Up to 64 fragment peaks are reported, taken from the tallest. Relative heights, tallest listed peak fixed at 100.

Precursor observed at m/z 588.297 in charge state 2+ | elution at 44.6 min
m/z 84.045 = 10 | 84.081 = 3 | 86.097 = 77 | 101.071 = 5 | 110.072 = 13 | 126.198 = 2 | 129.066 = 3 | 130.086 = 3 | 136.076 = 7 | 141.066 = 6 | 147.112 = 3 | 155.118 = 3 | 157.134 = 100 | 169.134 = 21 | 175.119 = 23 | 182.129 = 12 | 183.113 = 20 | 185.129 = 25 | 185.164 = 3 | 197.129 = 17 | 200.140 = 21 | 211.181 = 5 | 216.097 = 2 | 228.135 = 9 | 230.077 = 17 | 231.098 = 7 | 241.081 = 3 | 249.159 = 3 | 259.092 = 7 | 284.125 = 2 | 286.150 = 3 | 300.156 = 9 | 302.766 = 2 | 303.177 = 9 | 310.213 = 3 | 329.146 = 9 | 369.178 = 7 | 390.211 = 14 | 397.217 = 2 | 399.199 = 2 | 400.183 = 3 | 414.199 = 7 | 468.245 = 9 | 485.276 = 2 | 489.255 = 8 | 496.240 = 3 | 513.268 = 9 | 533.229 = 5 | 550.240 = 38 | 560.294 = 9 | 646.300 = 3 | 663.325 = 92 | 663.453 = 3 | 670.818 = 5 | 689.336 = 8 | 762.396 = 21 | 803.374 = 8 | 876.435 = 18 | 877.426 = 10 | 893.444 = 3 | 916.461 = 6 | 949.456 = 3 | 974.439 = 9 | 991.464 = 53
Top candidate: AIDNVLC(+57.02)SQR
Estimated confidence: 99%
Could also be: none
Mods: carbamidomethylation on C7
Theoretical neutral mass: 1174.5765 Da
Cleavages seen: 8 of 9
From protein: Fatty acid synthase (FASN3, Q7PLB8)
Protein positions: 324-333
Protein's organism: Drosophila melanogaster
Order not shown by the fragments: A1-I2
Fragment annotation:
157.13 → a2+
663.33 → y5+
86.10 → imm(L/I)
991.46 → y8+
550.24 → y4+
185.13 → b2+
175.12 → y1+
762.40 → y6+
876.44 → y7+
230.08 → internal-DN
390.21 → y3+
84.05 → imm(Q-NH3)
303.18 → y2+
329.15 → internal-DNV
300.16 → b3+
974.44 → y8-NH3+
513.27 → b5+
414.20 → b4+
101.07 → imm(Q)
496.24 → y8++
286.15 → y2-NH3+
646.30 → y5-NH3+
485.28 → a5+
216.10 → internal-SQ

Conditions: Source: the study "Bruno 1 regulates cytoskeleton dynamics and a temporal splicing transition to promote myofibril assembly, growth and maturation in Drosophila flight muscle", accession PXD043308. This one is from Drosophila melanogaster. Experimental condition: material: flight muscle. Protease for the digest: trypsin. Instrument = Q Exactive HF; fragmentation = HCD.